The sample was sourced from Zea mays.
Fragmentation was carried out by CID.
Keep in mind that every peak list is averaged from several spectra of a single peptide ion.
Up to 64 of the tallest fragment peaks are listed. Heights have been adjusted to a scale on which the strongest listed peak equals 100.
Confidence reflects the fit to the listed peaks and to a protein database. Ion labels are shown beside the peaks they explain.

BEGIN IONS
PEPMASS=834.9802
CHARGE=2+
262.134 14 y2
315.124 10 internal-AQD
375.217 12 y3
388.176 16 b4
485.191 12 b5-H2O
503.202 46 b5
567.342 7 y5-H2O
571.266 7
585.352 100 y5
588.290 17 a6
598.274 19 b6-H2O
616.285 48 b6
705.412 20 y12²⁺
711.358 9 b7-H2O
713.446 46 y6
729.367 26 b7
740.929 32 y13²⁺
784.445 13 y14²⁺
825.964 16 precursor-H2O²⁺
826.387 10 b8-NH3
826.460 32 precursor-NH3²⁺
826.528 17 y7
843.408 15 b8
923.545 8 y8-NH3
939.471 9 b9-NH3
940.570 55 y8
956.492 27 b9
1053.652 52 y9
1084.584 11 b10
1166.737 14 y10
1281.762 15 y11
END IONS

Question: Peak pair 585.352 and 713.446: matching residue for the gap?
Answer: Here the gap is 128.094, a match for lysine (K) with its residue mass of 128.095.

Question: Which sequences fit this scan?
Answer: TSAQDIINLKPLIDK (confidence 99%)

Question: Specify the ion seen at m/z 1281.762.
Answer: The peak at m/z 1281.762 is the ion y11, which here means the last 11 residues (DIINLKPLIDK), charge 1+.